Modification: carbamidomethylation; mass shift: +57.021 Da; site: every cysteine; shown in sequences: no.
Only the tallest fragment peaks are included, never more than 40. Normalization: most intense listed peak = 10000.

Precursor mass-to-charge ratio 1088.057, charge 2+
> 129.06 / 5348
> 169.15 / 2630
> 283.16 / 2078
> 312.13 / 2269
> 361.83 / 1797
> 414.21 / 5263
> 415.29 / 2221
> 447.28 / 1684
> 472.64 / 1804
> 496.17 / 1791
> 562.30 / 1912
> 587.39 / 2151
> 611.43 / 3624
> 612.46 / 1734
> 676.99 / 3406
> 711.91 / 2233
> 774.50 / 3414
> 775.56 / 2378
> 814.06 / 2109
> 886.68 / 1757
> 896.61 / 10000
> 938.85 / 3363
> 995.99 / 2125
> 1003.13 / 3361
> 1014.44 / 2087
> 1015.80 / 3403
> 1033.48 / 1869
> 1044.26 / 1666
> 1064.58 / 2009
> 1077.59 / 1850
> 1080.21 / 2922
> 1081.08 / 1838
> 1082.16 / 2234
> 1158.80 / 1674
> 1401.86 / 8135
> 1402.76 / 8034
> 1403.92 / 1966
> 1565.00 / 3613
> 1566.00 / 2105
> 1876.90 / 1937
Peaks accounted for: {"b3-NH3": 283.16, "y5": 587.39, "b6": 611.43, "b6 isotope": 612.46, "b7": 774.50, "y8": 886.68, "y17^2+": 938.85, "y9": 1015.80, "y13": 1401.86, "y14": 1565.00, "y14 isotope": 1566.00}
Match: GNKPVDYPFAAEIADDILAR
Match confidence: very likely, 90%
Cleavages seen: 6 of 19; Protein match: ATP synthase gamma chain (atpG, A9W2R2); Position in protein: 145-164; Taxon: Methylorubrum extorquens; Residues the ladder does not order: G1-K3, P4-D6, P8-A11, I13-D15, D16-R20

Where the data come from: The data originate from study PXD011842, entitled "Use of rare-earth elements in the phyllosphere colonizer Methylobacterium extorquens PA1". Sample species: Methylorubrum extorquens PA1. Sample details: strain: PA1; material: bacterial cells. The protease used was trypsin. The peptide ions were fragmented by HCD; the mass spectrometer was Orbitrap Fusion. The fragment scans are low resolution (about ±0.5 m/z).